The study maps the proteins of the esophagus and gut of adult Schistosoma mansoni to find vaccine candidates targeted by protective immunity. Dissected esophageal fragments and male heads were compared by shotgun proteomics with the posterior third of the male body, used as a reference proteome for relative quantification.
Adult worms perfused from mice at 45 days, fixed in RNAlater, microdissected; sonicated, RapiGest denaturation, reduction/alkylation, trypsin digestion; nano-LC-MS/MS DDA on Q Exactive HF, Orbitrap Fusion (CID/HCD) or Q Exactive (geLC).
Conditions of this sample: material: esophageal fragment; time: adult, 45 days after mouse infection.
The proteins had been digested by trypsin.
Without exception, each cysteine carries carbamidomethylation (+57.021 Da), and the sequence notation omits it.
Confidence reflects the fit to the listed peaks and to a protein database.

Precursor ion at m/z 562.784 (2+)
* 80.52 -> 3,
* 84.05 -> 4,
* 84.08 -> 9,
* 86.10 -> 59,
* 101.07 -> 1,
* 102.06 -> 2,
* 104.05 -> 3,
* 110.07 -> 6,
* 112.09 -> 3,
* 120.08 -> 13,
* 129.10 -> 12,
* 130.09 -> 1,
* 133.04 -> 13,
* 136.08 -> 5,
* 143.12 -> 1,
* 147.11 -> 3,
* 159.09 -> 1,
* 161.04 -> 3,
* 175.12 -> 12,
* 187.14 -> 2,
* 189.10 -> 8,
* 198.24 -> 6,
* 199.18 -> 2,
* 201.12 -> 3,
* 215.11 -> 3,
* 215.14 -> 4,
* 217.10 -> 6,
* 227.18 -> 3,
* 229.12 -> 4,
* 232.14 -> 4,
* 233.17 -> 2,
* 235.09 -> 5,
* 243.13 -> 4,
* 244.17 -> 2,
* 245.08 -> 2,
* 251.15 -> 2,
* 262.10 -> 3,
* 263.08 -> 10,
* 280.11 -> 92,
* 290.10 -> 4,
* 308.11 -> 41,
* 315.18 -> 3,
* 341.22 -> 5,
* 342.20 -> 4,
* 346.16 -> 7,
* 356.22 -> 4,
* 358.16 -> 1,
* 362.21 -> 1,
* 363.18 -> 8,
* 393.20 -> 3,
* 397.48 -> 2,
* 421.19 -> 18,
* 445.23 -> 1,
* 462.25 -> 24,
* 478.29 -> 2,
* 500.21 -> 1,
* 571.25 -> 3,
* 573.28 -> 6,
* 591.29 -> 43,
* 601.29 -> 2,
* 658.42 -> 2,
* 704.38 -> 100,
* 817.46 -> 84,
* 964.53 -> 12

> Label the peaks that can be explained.
175.12 y1 | 232.14 y2 | 363.18 y3 | 462.25 y4 | 591.29 y5 | 704.38 y6 | 817.46 y7 | 964.53 y8 | 308.11 b2 | 421.19 b3 | 215.11 y2-NH3 | 346.16 y3-NH3 | 445.23 y4-NH3 | 573.28 y5-H2O | 290.10 b2-H2O | 133.04 a1 | 280.11 a2 | 393.20 a3 | 199.18 IL-CO internal | 201.12 EV-CO internal | 215.14 LE-CO internal | 227.18 IL internal | 229.12 EV internal | 243.13 LE internal | 342.20 LEV internal | 356.22 ILE internal | 84.05 imm E-H2O | 86.10 imm L/I | 102.06 imm E | 104.05 imm M | 112.09 imm R-NH3 | 120.08 imm F

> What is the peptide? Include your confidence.
CFILEVMGR, secure

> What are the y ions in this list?
y1, y2, y3, y4, y5, y6, y7 and y8.

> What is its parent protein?
ATP-dependent 6-phosphofructokinase (PFK, Q27778), residues 204 to 212; number of other genes with the same peptide: 2.